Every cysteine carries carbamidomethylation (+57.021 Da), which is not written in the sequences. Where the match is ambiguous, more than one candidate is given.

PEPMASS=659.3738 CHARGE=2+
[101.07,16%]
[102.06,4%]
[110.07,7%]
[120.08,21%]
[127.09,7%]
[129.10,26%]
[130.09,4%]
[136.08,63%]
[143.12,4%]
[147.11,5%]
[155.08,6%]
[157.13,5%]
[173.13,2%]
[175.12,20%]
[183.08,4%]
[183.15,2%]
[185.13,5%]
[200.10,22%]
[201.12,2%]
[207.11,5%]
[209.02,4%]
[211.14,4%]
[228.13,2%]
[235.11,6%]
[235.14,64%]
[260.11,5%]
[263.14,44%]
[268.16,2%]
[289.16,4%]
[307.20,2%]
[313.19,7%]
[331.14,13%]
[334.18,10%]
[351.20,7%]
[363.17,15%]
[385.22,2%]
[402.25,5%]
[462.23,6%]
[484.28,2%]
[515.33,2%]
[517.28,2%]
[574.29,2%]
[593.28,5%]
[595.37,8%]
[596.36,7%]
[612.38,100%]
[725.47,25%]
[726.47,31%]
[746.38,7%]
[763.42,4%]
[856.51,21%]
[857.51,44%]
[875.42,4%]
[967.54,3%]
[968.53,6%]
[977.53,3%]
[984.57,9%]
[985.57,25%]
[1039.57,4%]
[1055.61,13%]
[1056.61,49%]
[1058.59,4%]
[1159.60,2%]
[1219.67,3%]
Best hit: VYAQMIPILNR
Estimated confidence: 0.99
Other possibilities: -
Theoretical neutral mass: 1316.7275 Da | Cleavages seen: 9 of 10 | Order not shown by the fragments: V1-Y2
Fragment ions:
immonium Q 101.07
immonium Y 136.08
y1 175.12
IP-CO internal 183.15
AQ internal 200.10
YA-CO internal 207.11
IP internal 211.14
LN internal 228.13
YA internal 235.11
a2 235.14
QM internal 260.11
b2 263.14
y2 289.16
AQM internal 331.14
b3 334.18
YAQ internal 363.17
y3-NH3 385.22
y3 402.25
b4 462.23
y4 515.33
b5 593.28
y5 612.38
y6 725.47
y7 856.51
y8-NH3 967.54
y8 984.57
y9 1055.61

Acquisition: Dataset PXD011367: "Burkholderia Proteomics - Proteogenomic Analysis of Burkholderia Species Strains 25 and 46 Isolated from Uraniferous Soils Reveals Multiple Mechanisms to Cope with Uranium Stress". Sample origin: Burkholderia sp. H5.7(2011). The sample: strain: SRS-46; genome: SAMN08567954; material: cells; treatment: uranyl nitrate; dose: 1000 µM uranium; time: 1 day; medium: 4 M medium with 0.04% yeast extract. The digest was prepared with trypsin. Data acquired on Q Exactive.